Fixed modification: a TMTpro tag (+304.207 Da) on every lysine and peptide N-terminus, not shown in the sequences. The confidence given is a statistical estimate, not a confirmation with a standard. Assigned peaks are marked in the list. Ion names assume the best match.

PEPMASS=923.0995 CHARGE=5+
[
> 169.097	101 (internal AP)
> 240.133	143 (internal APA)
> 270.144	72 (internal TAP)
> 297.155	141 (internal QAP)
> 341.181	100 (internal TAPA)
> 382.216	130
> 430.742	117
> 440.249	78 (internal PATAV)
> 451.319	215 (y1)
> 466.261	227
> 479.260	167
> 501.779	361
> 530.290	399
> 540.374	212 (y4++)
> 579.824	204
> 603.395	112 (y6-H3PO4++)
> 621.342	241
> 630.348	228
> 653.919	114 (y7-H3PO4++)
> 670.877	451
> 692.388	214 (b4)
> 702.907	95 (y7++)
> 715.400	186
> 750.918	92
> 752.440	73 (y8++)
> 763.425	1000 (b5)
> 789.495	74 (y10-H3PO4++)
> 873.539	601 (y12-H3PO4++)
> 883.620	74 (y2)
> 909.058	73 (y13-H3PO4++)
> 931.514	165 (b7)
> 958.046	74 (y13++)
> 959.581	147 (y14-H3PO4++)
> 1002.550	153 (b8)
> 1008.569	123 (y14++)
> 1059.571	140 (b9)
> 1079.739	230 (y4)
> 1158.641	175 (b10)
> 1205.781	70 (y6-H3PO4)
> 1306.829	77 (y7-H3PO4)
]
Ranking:
1) SATQAPAAGVTVAAATTSTM(ox)STVTVTAPATAVTGS(ph)PVKK	0.90
Modified residues: oxidation on M20 and phosphorylation on S35
Precursor neutral mass: 4610.461 Da

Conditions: Conditions of this sample: fraction: 1. Protease used: trypsin. The data were collected using HCD fragmentation.